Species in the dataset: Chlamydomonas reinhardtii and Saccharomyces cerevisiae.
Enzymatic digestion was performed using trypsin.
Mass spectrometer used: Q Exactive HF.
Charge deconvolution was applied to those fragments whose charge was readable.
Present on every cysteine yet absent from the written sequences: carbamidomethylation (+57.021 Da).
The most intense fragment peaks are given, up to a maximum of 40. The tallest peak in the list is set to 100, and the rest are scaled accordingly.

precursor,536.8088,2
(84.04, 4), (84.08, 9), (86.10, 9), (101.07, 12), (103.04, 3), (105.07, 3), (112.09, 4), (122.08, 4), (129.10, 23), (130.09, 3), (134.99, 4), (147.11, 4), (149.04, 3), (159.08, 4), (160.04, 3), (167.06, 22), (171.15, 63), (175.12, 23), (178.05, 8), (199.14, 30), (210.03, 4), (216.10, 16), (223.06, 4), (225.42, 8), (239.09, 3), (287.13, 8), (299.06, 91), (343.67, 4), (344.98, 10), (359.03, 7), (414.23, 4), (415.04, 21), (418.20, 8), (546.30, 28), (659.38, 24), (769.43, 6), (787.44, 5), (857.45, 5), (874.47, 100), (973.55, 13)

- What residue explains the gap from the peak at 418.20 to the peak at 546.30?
  The distance between the peaks is 128.10, which fits the residue mass of lysine (K), 128.09.

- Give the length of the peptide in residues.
  A total of 9 residues.

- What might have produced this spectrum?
  VVSQIKNER (secure, 99%)

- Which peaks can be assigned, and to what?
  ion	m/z
immonium E-H2O	84.04
immonium K-NH3	84.08
immonium L/I	86.10
immonium Q	101.07
immonium R-NH3	112.09
a2	171.15
y1	175.12
b2	199.14
internal-SQ	216.10
y2-NH3	287.13
b4	414.23
y3	418.20
y4	546.30
y5	659.38
y6-H2O	769.43
y6	787.44
y7-NH3	857.45
y7	874.47
y8	973.55